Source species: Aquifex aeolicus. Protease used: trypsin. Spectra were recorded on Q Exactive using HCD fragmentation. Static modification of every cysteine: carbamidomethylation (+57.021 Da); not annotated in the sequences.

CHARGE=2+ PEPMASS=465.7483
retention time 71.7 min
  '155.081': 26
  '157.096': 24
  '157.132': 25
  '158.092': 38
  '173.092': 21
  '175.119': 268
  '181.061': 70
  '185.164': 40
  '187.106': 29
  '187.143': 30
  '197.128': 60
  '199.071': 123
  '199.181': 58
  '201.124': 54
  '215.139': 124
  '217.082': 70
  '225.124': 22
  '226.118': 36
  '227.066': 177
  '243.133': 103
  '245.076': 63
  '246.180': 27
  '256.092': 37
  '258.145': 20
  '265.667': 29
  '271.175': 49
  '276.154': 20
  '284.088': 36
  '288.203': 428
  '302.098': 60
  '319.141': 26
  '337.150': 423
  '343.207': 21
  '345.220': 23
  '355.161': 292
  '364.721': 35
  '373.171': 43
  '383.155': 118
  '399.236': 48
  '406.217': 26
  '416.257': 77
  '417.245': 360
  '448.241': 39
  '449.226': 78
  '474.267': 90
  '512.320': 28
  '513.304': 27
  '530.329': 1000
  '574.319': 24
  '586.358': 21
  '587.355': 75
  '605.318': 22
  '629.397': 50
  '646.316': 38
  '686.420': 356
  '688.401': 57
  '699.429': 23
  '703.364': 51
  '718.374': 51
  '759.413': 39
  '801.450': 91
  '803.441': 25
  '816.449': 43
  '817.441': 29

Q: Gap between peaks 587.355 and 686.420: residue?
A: Taking the difference yields 99.065, in agreement with valine (V), residue mass 99.068.

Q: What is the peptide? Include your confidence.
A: EDVIEIGR
Match confidence: confident
Other candidates: -

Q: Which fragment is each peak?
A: 175.119 is y1, 474.267 is y4, 587.355 is y5, 686.420 is y6, 801.450 is y7, 245.076 is b2, 158.092 is y1-NH3, 227.066 is b2-H2O, 217.082 is a2

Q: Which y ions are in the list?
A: y1, y4, y5, y6 and y7.

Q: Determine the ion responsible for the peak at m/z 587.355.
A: What appears at m/z 587.355 is y5, namely the last 5 residues (IEIGR), charge 1+.